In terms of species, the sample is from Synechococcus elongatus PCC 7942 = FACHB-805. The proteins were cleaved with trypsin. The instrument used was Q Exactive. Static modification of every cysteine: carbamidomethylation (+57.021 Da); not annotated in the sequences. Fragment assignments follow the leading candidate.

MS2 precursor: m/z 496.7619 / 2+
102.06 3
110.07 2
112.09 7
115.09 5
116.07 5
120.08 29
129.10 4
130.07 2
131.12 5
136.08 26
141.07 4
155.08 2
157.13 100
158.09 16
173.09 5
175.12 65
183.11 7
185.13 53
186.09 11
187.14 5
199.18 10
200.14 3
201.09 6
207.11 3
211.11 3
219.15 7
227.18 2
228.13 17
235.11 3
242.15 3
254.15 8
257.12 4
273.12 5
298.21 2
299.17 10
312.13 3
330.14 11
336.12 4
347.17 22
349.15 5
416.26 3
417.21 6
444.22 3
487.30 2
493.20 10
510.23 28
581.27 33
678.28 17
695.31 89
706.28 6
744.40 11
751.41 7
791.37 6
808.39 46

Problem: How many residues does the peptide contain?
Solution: The peptide is 9 residues long.

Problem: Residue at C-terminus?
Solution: Arginine [R].

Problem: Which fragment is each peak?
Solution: 175.12 = y1 | 347.17 = y3 | 510.23 = y4 | 581.27 = y5 | 695.31 = y6 | 808.39 = y7 | 185.13 = b2 | 298.21 = b3 | 158.09 = y1-NH3 | 273.12 = y2-NH3 | 330.14 = y3-NH3 | 493.20 = y4-NH3 | 678.28 = y6-NH3 | 791.37 = y7-NH3 | 157.13 = a2 | 186.09 = internal NA | 199.18 = internal LI-CO | 200.14 = internal IN-CO | 207.11 = internal AY-CO | 227.18 = internal LI | 228.13 = internal IN | 235.11 = internal AY | 299.17 = internal INA | 336.12 = internal YGD | 349.15 = internal NAY | 112.09 = imm R-NH3 | 136.08 = imm Y

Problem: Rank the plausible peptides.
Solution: ALINAYGDR, probability 0.99

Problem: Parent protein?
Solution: ATPase (Synpcc7942_0255, Q31RN2), residues 241 to 249 (other genes whose proteins hold it: 1).